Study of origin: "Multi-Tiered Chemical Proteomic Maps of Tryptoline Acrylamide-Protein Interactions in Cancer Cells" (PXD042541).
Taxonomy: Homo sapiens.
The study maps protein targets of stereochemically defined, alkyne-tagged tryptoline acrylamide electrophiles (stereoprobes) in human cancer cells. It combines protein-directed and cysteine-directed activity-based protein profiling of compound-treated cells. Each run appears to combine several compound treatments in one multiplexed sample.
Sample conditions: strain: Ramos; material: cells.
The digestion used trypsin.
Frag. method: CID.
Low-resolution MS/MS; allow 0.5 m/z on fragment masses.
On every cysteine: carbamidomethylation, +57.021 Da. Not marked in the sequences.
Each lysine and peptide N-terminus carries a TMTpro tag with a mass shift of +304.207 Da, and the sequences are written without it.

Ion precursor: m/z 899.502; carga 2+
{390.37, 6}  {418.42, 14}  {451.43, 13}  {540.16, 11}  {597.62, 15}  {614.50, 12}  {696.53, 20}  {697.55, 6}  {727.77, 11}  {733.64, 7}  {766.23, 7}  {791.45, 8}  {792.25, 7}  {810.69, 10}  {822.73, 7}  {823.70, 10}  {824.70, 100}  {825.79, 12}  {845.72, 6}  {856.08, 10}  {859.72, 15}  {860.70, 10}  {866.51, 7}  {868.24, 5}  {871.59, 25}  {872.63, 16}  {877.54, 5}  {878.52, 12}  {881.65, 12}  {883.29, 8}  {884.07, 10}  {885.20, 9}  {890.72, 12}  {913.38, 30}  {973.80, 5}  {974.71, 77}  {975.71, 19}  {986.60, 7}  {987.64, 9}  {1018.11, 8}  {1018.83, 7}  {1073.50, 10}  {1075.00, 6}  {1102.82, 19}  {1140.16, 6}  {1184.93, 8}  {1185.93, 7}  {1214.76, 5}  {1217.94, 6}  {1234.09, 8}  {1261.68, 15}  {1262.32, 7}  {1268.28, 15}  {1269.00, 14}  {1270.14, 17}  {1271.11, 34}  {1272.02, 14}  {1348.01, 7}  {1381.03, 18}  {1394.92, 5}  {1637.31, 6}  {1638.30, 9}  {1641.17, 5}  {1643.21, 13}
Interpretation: IYDYDPLYK
Reliability: very high
Modifications: only the fixed ones | Chemical formula: C74[13C]14H130N12[15N]4O23 | Theoretical neutral mass: 1796.9846 Da | Intensity explained: 45% | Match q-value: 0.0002
Assigned peaks:
m/z 451.43: y1
m/z 614.50: y2
m/z 727.77: y3
m/z 824.70: y4
m/z 1102.82: y6
m/z 1217.94: y7
m/z 418.42: b1
m/z 696.53: b3
m/z 859.72: b4
m/z 974.71: b5
m/z 1184.93: b7
m/z 1348.01: b8
m/z 597.62: y2-NH3
m/z 390.37: a1
m/z 890.72: p-H2O++
m/z 697.55: b3 13C
m/z 825.79: y4 13C
m/z 860.70: b4 13C
m/z 975.71: b5 13C
m/z 1185.93: b7 13C